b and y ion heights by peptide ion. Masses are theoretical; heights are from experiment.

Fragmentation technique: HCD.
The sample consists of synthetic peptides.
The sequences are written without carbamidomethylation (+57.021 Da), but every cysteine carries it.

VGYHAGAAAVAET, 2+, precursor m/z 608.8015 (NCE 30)
120.0655, 160 [y1]
157.0972, 10 [b2]
249.1081, 110 [y2]
320.1452, 70 [y3]
364.1797, 30 [b8++]
399.6983, 280 [b9++]
419.2137, 20 [y4]
449.2249, 250 [y10++]
457.2194, 60 [b4]
484.7511, 60 [b11++]
528.2565, 90 [b5]
656.3151, 120 [b7]
727.3522, 210 [b8]
798.3893, 1000 [b9]
897.4424, 670 [y10]
968.4948, 400 [b11]
1097.5375, 60 [b12]

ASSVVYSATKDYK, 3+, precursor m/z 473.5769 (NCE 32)
147.1128, 200 [y1]
159.0764, 340 [b2]
310.1761, 890 [y2]
345.1768, 70 [b4]
363.1951, 10 [y6++]
406.7111, 100 [y7++]
425.2031, 100 [y3]
488.2427, 350 [y8++]
537.7769, 390 [y9++]
553.2980, 110 [y4]
587.3112, 80 [y10++]
630.8271, 90 [y11++]
654.3457, 230 [y5]
674.3432, 70 [y12++]
725.3828, 310 [y6]
765.3777, 260 [b8]
812.4149, 1000 [y7]
975.4782, 950 [y8]
1074.5466, 340 [y9]

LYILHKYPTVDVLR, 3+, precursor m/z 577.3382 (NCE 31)
175.1190, 170 [y1]
277.1547, 880 [b2]
288.2030, 40 [y2]
301.1870, 10 [y5++]
387.2714, 230 [y3]
390.2387, 220 [b3]
400.2372, 440 [y7++]
466.2737, 80 [b7++]
481.7689, 70 [y8++]
502.2984, 510 [y4]
514.8000, 40 [b8++]
545.8164, 160 [y9++]
565.3239, 50 [b9++]
601.3668, 440 [y5]
614.3458, 830 [y10++]
614.8581, 440 [b10++]
640.3817, 80 [b5]
670.8879, 380 [y11++]
672.3715, 20 [b11++]
702.4145, 330 [y6]
727.4299, 500 [y12++]
768.4767, 110 [b6]
799.4672, 1000 [y7]
808.9616, 320 [y13++]
931.5400, 140 [b7]
962.5306, 620 [y8]
1090.6255, 270 [y9]
1227.6844, 30 [y10]

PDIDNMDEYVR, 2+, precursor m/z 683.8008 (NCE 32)
175.1190, 150 [y1]
213.0870, 1000 [b2]
274.1874, 50 [y2]
326.1711, 140 [b3]
437.2507, 150 [y3]
441.1980, 280 [b4]
555.2409, 40 [b5]
566.2933, 310 [y4]
681.3203, 390 [y5]
686.2814, 20 [b6]
801.3083, 30 [b7]
812.3607, 290 [y6]
926.4036, 520 [y7]
930.3510, 10 [b8]
1041.4305, 740 [y8]
1154.5146, 440 [y9]
1269.5416, 460 [y10]